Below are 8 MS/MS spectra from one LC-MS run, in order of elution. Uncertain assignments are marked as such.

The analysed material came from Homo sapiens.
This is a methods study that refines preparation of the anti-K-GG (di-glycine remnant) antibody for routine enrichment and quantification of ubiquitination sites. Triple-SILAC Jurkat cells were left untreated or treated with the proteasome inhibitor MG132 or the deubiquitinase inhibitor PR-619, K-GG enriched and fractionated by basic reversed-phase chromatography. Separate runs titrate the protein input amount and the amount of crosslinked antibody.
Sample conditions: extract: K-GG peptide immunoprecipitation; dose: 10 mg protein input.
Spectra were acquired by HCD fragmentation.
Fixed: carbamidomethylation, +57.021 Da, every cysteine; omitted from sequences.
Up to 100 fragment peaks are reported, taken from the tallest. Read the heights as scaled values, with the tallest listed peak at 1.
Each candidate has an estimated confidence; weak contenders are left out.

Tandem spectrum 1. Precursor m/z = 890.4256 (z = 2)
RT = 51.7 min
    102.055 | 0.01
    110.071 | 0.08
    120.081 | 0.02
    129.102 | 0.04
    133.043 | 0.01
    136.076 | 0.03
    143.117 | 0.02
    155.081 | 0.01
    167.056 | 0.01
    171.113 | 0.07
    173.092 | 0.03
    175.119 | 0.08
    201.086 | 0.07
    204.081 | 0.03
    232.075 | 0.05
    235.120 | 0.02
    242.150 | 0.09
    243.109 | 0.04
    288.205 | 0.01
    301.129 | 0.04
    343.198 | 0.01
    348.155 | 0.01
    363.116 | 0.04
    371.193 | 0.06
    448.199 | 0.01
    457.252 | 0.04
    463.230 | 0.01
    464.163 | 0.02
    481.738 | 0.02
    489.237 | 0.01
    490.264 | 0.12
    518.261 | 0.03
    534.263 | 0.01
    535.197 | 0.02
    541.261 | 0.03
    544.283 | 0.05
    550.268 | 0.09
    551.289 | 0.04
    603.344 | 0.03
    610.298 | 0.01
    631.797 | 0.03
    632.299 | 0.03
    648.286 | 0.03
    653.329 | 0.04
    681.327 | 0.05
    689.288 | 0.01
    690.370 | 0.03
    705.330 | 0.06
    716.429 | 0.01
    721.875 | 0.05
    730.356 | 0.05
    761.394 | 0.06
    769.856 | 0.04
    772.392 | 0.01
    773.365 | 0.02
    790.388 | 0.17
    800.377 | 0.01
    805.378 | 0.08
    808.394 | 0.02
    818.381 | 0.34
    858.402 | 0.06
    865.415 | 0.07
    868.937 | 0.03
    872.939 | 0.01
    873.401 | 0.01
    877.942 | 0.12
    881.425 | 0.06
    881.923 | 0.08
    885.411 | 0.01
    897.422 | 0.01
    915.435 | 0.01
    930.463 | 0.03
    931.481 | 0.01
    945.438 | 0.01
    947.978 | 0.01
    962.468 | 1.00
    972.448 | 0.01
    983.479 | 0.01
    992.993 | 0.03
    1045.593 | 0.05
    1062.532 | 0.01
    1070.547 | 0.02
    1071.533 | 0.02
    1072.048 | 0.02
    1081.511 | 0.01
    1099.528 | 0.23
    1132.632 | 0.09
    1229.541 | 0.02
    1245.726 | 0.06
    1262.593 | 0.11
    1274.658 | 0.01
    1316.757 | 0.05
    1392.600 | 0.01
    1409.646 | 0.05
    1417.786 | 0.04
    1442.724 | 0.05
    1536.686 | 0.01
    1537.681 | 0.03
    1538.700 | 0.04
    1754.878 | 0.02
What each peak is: 175.119 y1 +R; 551.289 y4 +YNV; 808.394 y6 +QE; 865.415 y7 +G; 962.468 y8 +P; 481.738 y8^2; 1099.528 y9 +H; 550.268 y9^2; 1262.593 y10 +Y; 631.797 y10^2; 1409.646 y11 +F; 705.330 y11^2; 1538.700 y12 +E; 769.856 y12^2; 805.378 y13^2 +A; 171.113 b2 +GL; 242.150 b3 +A; 371.193 b4 +E; 518.261 b5 +F; 681.327 b6 +Y; 818.381 b7 +H; 915.435 b8 +P; 972.448 b9 +G; 534.263 y4-NH3; 790.388 y6-H2O; 945.438 y8-NH3; 1081.511 y9-H2O; 541.261 y9-H2O^2; 800.377 b7-H2O; 897.422 b8-H2O; 143.117 a2; 343.198 a4; 490.264 a5; 653.329 a6; 881.425 prec-H2O^2; 881.923 prec-NH3^2; 155.081 PG internal; 173.092 AE-CO internal; 201.086 AE internal; 235.120 HP internal; 301.129 YH internal; 348.155 AEF internal; 448.199 FYH internal; 689.288 PGQEYN internal; 102.055 Imm-E; 110.071 Imm-H; 120.081 Imm-F; 136.076 Imm-Y; 632.299 y10^2 M+1
Candidate: GLAEFYHPGQEYNVR - 99%
Mods: none; Elemental formula: C81H114N22O24; Intensity explained: 70%

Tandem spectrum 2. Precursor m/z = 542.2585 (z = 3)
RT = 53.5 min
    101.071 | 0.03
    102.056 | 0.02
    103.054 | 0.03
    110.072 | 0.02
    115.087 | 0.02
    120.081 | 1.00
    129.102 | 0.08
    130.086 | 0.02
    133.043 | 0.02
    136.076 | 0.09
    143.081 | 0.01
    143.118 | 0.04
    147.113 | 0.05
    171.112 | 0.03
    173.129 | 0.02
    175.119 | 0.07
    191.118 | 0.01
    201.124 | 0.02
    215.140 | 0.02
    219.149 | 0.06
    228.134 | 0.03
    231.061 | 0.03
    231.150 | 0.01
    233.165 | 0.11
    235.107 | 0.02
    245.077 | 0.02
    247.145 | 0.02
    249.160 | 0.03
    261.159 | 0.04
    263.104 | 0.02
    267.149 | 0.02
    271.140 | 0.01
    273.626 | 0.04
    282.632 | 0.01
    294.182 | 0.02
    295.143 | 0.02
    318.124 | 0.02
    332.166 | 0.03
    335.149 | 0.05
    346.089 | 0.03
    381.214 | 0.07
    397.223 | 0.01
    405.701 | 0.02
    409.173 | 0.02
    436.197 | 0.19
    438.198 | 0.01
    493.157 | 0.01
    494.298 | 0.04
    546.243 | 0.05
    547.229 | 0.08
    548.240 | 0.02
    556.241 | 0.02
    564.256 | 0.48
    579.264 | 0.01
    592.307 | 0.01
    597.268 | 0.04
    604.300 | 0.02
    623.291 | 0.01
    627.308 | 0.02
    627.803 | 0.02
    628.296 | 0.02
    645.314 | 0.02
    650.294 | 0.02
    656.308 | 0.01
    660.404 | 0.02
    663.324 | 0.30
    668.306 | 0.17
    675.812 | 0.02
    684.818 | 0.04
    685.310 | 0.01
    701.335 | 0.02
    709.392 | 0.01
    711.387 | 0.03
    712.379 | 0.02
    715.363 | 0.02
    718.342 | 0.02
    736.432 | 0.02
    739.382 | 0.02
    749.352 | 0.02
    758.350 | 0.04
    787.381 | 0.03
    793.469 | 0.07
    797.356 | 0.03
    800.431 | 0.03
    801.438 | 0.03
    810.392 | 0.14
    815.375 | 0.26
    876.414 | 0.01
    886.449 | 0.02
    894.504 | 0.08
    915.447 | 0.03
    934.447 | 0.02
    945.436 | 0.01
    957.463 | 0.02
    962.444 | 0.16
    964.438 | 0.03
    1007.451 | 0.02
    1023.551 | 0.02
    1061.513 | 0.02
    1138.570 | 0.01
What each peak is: 175.119 y1 +R; 335.149 y2 +C; 436.197 y3 +T; 564.256 y4 +Q; 282.632 y4^2; 663.324 y5 +V; 332.166 y5^2; 810.392 y6 +F; 405.701 y6^2; 957.463 y7 +F; 597.268 b5; 668.306 b6 +A; 815.375 b7 +F; 962.444 b8 +F; 1061.513 b9 +V; 318.124 y2-NH3; 546.243 y4-H2O; 547.229 y4-NH3; 273.626 y4-H2O^2; 645.314 y5-H2O; 623.291 y10-NH3^2; 579.264 b5-H2O; 650.294 b6-H2O; 787.381 a7; 934.447 a8; 219.149 FV-CO internal; 228.134 VQ internal; 235.107 AY internal; 247.145 FV internal; 267.149 FF-CO internal; 295.143 FF internal; 101.071 Imm-Q; 120.081 Imm-F; 133.043 Imm-C(cam); 136.076 Imm-Y
Candidate: KM[Oxidation]SAYAFFVQTCR - 99%
Mods: oxidation on M2; Elemental formula: C72H109N19O20S2; Intensity explained: 68%

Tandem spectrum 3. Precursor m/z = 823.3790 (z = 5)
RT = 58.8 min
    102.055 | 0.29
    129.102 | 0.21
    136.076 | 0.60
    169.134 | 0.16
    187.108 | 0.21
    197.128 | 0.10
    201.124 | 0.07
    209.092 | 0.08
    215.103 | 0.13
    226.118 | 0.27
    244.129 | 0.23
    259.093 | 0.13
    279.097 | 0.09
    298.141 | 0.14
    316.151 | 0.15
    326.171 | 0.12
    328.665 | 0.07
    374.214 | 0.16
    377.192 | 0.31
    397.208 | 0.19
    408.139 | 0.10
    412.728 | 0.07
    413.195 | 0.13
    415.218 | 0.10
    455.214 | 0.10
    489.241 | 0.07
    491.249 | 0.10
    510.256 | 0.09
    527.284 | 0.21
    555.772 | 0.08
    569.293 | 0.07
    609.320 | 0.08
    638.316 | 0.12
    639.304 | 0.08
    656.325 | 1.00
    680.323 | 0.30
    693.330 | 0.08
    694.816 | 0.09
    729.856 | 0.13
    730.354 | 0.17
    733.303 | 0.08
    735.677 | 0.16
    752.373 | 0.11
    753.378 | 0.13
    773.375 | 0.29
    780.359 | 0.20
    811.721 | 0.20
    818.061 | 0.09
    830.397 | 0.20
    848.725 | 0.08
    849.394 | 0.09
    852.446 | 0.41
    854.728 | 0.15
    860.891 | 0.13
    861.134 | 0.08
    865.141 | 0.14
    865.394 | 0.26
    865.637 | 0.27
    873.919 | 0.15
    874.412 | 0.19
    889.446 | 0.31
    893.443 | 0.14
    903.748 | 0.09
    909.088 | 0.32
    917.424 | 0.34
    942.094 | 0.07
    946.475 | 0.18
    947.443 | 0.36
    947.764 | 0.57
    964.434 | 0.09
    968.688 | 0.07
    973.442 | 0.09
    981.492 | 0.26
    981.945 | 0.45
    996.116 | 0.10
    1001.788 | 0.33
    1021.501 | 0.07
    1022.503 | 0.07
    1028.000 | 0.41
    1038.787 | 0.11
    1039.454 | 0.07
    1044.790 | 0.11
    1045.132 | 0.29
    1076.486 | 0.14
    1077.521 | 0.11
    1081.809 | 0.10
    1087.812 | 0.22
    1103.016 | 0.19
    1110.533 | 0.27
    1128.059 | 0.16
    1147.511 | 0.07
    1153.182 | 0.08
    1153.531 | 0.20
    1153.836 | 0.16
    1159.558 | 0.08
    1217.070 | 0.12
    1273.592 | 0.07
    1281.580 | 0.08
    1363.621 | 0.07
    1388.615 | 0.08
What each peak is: 893.443 y8; 830.397 y15^2; 1103.016 y20^2; 735.677 y20^3; 1159.558 y21^2 +L; 773.375 y21^3; 1217.070 y22^2 +D; 811.721 y22^3; 854.728 y23^3 +E; 909.088 y24^3 +Y; 947.443 y25^3 +D; 1001.788 y26^3 +Y; 1044.790 y27^3 +E; 1087.812 y28^3 +E; 1153.182 y30^3 +PV; 244.129 b2 +DK; 527.284 b5 +PSV; 656.325 b6 +E; 328.665 b6^2; 753.378 b7 +P; 377.192 b7^2; 852.446 b8 +V; 981.492 b9 +E; 491.249 b9^2; 1110.533 b10 +E; 555.772 b10^2; 1273.592 b11 +Y; 1388.615 b12 +D; 694.816 b12^2; 226.118 b2-H2O; 510.256 b5-NH3; 638.316 b6-H2O; 639.304 b6-NH3; 169.134 PV-CO internal; 187.108 SV internal; 197.128 PV internal; 201.124 LS internal; 259.093 EE internal; 279.097 YD internal; 316.151 SVE internal; 326.171 VEP internal; 408.139 EYD internal; 455.214 EPVE internal; 609.320 PSVEPV internal; 733.303 PVEEYD internal; 102.055 Imm-E; 136.076 Imm-Y; 1045.132 y27^3 M+1
Candidate: DKPSVEPVEEYDYEDLKESSNSVSN[Deamidated]HQLSGFDQARL - 45%; alternatively DKPSVEPVEEYDYEDLKESSNSVSNHQ[Deamidated]LSGFDQARL - 25%; alternatively DKPSVEPVEEYDYEDLKESSN[Deamidated]SVSNHQLSGFDQARL - 15%
Same sequence; the site is what is uncertain.

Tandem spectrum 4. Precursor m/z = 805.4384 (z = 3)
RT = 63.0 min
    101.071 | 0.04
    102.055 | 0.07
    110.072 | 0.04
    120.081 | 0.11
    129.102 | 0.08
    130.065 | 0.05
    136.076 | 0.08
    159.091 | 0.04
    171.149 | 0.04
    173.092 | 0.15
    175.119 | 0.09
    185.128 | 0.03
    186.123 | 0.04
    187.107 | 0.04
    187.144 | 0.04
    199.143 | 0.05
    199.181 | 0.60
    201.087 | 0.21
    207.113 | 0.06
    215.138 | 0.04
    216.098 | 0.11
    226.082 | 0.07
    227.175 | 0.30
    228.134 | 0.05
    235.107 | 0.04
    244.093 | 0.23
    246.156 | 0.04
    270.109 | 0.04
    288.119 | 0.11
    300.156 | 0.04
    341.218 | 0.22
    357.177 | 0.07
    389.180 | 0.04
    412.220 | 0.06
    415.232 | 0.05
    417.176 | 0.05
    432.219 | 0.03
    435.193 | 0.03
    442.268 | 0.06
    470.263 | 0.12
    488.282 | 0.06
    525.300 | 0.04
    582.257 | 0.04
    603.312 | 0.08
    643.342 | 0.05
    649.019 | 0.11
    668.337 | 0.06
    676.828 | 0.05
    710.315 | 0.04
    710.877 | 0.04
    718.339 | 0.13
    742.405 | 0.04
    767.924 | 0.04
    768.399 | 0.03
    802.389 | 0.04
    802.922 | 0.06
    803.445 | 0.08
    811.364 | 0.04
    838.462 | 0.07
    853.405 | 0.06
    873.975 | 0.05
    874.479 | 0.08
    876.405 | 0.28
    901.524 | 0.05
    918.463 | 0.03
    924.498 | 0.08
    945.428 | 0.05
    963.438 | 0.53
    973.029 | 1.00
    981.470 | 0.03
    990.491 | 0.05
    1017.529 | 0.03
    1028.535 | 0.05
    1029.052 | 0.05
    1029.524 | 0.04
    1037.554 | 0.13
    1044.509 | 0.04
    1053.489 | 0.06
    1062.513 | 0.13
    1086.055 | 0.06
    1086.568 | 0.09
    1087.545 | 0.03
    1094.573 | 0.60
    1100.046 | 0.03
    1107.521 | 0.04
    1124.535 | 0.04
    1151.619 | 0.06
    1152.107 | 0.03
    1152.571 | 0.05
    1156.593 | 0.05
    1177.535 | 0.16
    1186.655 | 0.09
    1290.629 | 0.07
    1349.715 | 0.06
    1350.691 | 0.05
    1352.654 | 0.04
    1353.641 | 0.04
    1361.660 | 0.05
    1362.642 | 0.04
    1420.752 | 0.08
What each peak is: 901.524 y8; 1186.655 y11 +GLD; 1349.715 y12 +Y; 1420.752 y13 +A; 710.877 y13^2; 838.462 y16^2 +AAI; 873.975 y17^2 +A; 924.498 y18^2 +T; 973.029 y19^2 +P; 1037.554 y20^2 +E; 1094.573 y21^2 +N; 227.175 b2 +II; 341.218 b3 +N; 470.263 b4 +E; 1028.535 y20-H2O^2; 1086.055 y21-NH3^2; 199.181 a2; 442.268 a4; 173.092 TA internal; 185.128 AI internal; 201.087 AE internal; 207.113 AY-CO internal; 216.098 NE-CO internal; 226.082 NE-H2O internal; 228.134 IN internal; 235.107 AY internal; 244.093 NE internal; 357.177 INE internal; 412.220 PTAAA internal; 525.300 PTAAAI internal; 102.055 Imm-E; 136.076 Imm-Y; 874.479 y17^2 M+1
Candidate: IINEPTAAAIAYGLDKKVGAERN - 90%
Mods: none; Elemental formula: C106H176N30O34; Intensity explained: 54%

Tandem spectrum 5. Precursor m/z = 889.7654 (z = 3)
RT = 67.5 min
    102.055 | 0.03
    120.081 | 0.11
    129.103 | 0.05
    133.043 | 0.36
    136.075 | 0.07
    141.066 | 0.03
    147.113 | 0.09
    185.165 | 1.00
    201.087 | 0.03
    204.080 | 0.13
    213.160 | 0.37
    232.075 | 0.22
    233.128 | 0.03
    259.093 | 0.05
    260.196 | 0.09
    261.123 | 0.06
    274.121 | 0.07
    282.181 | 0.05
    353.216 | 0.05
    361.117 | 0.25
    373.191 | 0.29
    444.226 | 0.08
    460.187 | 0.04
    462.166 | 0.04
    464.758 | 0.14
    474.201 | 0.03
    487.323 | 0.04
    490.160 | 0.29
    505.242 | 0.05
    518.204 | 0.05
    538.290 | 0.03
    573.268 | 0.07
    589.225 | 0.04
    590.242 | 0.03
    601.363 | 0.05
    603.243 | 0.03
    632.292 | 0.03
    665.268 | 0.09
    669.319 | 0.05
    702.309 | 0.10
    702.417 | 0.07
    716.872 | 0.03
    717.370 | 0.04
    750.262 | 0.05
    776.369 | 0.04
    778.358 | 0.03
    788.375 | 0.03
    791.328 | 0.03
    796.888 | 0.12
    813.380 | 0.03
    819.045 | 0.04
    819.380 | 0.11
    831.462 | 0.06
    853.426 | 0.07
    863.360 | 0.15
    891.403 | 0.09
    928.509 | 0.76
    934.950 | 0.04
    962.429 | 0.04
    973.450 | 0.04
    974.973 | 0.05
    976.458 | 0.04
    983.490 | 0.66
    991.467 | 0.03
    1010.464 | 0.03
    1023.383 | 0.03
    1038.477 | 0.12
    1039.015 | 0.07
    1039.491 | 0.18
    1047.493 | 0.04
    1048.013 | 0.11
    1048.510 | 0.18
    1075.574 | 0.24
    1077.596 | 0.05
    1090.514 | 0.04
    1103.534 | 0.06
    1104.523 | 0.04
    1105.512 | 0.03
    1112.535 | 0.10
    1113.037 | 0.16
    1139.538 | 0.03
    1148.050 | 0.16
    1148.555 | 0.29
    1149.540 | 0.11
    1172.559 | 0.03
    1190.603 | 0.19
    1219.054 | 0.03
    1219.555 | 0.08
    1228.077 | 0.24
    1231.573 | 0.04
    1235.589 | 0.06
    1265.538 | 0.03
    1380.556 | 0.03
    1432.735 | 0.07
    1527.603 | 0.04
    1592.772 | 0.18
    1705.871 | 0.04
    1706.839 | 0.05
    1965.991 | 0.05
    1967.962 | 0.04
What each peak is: 260.196 y2 +KI; 1592.772 y13; 796.888 y13^2; 1705.871 y14 +I; 1965.991 y16 +PY; 983.490 y16^2; 1048.013 y17^2 +E; 1112.535 y18^2 +E; 1148.050 y19^2 +A; 1228.077 y20^2 +C; 213.160 b2 +VI; 373.191 b3 +C; 444.226 b4 +A; 573.268 b5 +E; 702.309 b6 +E; 962.429 b8 +PY; 813.380 b13^2; 928.509 y8-NH3; 464.758 y8-NH3^2; 788.375 y13-NH3^2; 974.973 y16-NH3^2; 1039.015 y17-H2O^2; 1039.491 y17-NH3^2; 1103.534 y18-H2O^2; 1139.538 y19-NH3^2; 1219.054 y20-H2O^2; 1219.555 y20-NH3^2; 185.165 a2; 201.087 AE internal; 204.080 CA-CO internal; 232.075 CA internal; 233.128 PY-CO internal; 259.093 EE internal; 261.123 PY internal; 274.121 IC internal; 361.117 CAE internal; 474.201 ICAE internal; 490.160 CAEE internal; 102.055 Imm-E; 120.081 Imm-F; 133.043 Imm-C(cam); 136.075 Imm-Y; 1048.510 y17^2 M+1; 1113.037 y18^2 M+1; 1148.555 y19^2 M+1
Candidate: VICAEEPYICKDFPETNN[Deamidated]ILKI - 50%; alternatively VICAEEPYICKDFPETN[Deamidated]NILKI - 40%
Same sequence; the site is what is uncertain.

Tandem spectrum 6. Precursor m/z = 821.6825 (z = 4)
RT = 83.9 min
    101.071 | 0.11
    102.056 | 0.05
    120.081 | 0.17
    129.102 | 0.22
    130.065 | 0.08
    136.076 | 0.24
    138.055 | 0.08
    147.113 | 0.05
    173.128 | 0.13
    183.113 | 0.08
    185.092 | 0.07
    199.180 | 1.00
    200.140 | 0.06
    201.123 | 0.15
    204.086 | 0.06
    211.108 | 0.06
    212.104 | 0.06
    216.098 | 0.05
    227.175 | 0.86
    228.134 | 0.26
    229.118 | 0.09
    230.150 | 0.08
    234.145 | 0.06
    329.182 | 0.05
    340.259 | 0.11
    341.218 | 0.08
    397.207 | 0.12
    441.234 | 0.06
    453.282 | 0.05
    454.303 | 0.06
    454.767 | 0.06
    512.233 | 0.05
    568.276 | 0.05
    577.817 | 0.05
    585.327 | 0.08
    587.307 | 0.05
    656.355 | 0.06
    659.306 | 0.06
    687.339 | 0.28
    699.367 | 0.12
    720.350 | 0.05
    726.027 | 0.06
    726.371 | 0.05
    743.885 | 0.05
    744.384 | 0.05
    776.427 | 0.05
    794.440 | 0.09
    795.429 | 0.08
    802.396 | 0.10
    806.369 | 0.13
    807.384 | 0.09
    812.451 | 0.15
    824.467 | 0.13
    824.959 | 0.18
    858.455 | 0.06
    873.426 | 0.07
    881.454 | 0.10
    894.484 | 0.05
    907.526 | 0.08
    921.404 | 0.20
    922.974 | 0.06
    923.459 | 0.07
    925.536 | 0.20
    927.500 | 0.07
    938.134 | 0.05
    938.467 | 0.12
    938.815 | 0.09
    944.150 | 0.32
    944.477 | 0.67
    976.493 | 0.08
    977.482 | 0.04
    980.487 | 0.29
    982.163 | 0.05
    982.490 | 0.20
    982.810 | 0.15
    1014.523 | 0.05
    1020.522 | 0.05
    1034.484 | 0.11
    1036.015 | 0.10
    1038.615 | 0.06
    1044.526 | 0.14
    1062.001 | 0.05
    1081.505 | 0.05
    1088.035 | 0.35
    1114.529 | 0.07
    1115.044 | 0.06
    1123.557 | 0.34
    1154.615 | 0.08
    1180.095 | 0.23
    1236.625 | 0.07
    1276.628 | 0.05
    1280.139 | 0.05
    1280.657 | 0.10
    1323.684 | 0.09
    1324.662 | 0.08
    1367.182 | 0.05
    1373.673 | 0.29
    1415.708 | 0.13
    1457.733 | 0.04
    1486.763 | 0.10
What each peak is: 1034.484 y8; 1044.526 y17^2; 1088.035 y18^2 +S; 1123.557 y19^2 +A; 1180.095 y20^2 +L; 1236.625 y21^2 +L; 1323.684 y23^2 +SS; 1367.182 y24^2 +S; 1415.708 y25^2 +P; 944.150 y25^3; 982.163 y26^3 +N; 227.175 b2 +II; 340.259 b3 +I; 454.303 b4 +N; 812.451 b8; 925.536 b9 +L; 1038.615 b10 +L; 1036.015 y17-NH3^2; 1115.044 y19-NH3^2; 794.440 b8-H2O; 795.429 b8-NH3; 907.526 b9-H2O; 199.180 a2; 173.128 SL-CO internal; 183.113 SL-H2O internal; 185.092 PS internal; 200.140 IN-CO internal; 201.123 SL internal; 212.104 NP internal; 228.134 IN internal; 229.118 ID internal; 230.150 TK internal; 341.218 IIN internal; 102.056 Imm-E; 120.081 Imm-F; 136.076 Imm-Y; 944.477 y25^3 M+1
Candidate: IIINPSSSLLASQ[Deamidated]DETKLPKIDFFDYSKL - 90%
Mods: deamidation on Q13; Elemental formula: C151H239N33O48; Intensity explained: 55%

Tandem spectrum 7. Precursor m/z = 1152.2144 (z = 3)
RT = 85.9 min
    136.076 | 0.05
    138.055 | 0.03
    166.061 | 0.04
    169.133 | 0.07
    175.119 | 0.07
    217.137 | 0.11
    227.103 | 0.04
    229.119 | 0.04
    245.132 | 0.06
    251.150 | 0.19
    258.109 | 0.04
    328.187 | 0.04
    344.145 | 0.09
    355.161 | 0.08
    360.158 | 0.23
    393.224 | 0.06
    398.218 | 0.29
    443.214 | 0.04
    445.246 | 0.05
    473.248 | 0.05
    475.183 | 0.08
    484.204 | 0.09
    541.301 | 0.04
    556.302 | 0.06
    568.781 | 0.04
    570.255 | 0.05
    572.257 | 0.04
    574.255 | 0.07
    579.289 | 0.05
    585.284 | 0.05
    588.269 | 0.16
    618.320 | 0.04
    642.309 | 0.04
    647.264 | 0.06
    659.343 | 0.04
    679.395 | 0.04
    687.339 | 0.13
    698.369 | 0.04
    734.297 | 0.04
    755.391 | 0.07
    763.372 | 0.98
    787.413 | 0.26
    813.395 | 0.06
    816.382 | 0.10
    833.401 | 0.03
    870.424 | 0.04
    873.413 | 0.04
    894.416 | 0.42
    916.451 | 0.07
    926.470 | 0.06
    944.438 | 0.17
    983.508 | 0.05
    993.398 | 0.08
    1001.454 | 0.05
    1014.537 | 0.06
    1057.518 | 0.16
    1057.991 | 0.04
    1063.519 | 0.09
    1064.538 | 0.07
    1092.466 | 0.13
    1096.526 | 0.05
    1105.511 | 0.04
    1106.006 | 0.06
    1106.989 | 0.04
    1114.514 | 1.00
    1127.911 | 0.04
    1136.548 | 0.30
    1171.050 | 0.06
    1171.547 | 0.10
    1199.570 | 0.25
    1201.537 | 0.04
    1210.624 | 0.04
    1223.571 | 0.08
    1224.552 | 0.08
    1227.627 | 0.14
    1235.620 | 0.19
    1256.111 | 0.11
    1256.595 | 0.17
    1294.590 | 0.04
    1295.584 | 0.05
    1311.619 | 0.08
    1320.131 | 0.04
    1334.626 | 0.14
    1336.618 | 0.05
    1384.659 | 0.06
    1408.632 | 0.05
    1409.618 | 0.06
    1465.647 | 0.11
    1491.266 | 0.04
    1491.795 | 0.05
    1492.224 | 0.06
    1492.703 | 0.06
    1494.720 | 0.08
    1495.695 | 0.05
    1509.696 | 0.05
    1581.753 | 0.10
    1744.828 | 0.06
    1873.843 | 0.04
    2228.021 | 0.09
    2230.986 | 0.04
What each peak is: 2228.021 y19; 1114.514 y19^2; 1171.050 y20^2 +I; 1199.570 y21^2 +G; 1256.111 y22^2 +L; 1320.131 y23^2 +Q; 1384.659 y24^2 +E; 245.132 b2 +LM; 360.158 b3 +D; 473.248 b4 +L; 588.269 b5 +D; 687.339 b6 +V; 816.382 b7 +E; 944.438 b8 +Q; 1057.518 b9 +L; 1227.627 b11 +GI; 618.320 y5-NH3; 1105.511 y19-H2O^2; 1106.006 y19-NH3^2; 1311.619 y23-NH3^2; 570.255 b5-H2O; 1096.526 b10-H2O; 217.137 a2; 445.246 a4; 659.343 a6; 328.187 LDV internal; 344.145 DLD internal; 443.214 DLDV internal; 475.183 MDLD internal; 136.076 Imm-Y; 1171.547 y20^2 M+1
Candidate: LMDLDVEQLGIPEQ[Deamidated]EYSCVVKMPSGEFARI - 85%
Mods: deamidation on Q14; Elemental formula: C151H240N36O50S3; Intensity explained: 37%

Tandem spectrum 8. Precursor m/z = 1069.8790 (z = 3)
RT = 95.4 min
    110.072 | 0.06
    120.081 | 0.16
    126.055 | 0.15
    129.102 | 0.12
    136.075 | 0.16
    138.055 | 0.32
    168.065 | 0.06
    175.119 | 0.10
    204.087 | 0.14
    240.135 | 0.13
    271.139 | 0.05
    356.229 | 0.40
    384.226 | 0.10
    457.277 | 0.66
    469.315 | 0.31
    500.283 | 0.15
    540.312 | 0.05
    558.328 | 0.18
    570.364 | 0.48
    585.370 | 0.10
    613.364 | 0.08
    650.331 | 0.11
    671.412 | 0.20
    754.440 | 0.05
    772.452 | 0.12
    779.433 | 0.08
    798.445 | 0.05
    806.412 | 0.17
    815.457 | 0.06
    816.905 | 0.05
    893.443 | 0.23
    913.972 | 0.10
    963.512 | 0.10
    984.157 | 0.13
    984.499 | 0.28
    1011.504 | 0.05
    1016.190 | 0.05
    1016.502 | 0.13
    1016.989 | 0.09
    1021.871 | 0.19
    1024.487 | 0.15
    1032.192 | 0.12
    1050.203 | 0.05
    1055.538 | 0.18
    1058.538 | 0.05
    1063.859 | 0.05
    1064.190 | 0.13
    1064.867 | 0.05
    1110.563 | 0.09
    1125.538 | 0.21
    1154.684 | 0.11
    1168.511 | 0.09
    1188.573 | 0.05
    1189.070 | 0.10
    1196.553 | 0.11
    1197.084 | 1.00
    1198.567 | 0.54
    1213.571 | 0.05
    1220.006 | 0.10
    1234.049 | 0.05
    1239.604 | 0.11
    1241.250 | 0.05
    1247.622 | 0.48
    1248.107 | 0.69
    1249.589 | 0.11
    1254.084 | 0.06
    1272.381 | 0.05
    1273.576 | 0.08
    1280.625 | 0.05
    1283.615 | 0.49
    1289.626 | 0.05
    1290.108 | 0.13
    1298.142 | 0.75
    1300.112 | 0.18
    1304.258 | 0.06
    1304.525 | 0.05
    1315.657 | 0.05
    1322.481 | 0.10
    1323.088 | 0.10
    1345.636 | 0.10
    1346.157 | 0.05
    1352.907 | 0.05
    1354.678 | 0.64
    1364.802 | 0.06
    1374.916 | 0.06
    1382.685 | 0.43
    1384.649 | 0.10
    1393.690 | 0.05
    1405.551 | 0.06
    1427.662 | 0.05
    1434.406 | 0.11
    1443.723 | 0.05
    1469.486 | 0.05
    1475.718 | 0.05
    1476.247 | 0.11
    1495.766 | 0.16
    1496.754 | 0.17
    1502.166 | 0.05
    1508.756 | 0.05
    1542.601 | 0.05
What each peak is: 175.119 y1 +R; 650.331 y5; 806.412 y7 +GV; 893.443 y8 +S; 1024.487 y9 +M; 1125.538 y10 +T; 1196.553 y11 +A; 1283.615 y12 +S; 1382.685 y13 +V; 1495.766 y14 +L; 816.905 y15^2 +H; 1016.502 y19^2; 1197.084 y22^2 +PTY; 1247.622 y23^2 +T; 1298.142 y24^2 +T; 1354.678 y25^2 +L; 1188.573 y22-NH3^2; 1289.626 y24-NH3^2; 1346.157 y25-NH3^2; 110.072 Imm-H; 136.075 Imm-Y; 1189.070 y22-NH3^2 M+1
Candidate: RTLKLTTPTYGDLNHLVSATMSGVTTCLR via the M+1 peak - 70%; alternatively R[Deamidated]TLKLTTPTYGDLNHLVSATMSGVTTCLR - 15%